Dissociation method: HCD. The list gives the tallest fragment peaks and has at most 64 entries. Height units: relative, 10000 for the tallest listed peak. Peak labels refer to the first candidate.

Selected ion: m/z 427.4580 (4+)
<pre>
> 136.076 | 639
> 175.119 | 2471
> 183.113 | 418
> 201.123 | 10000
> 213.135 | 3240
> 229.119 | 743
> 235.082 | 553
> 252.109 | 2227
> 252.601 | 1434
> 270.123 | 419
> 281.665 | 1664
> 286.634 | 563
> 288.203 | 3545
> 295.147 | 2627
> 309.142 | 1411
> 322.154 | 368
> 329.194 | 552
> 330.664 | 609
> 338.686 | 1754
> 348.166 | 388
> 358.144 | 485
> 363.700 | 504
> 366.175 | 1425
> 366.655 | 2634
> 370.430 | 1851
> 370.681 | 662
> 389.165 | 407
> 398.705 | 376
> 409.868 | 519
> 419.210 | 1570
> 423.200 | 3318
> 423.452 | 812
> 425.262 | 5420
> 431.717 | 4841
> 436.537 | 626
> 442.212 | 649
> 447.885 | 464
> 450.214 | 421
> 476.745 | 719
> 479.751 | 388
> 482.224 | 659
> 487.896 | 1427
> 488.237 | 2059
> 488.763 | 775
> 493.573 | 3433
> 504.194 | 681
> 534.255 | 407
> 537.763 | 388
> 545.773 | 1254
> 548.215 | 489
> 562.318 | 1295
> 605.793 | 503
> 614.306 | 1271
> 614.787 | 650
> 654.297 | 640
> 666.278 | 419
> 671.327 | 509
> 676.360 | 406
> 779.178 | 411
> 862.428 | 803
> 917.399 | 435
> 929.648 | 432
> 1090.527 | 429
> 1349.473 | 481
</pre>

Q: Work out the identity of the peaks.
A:
y_1 175.119
y_2 288.203
y_3 425.262
y_3++ 213.135
y_4 562.318
y_4++ 281.665
y_5 676.360
y_5++ 338.686
y_7 862.428
y_7++ 431.717
y_9 1090.527
y_9++ 545.773
y_10++ 614.306
y_10+++ 409.868
y_11++ 671.327
y_11+++ 447.885
y_12+++ 493.573
y_12++++ 370.430
b_2 229.119
b_3 366.175
b_5++ 309.142
b_6++ 366.655
b_7++ 423.200
y_8-NH3++ 479.751
y_10-NH3++ 605.793
b_3-H2O 348.166
b_6-NH3++ 358.144
a_2 201.123
internal-HN 252.109
internal-HNH 389.165
internal-HNHD 504.194
y_12++++ 13C 370.681

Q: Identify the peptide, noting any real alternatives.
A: {"DLHNHDLGENHHLR": "high"}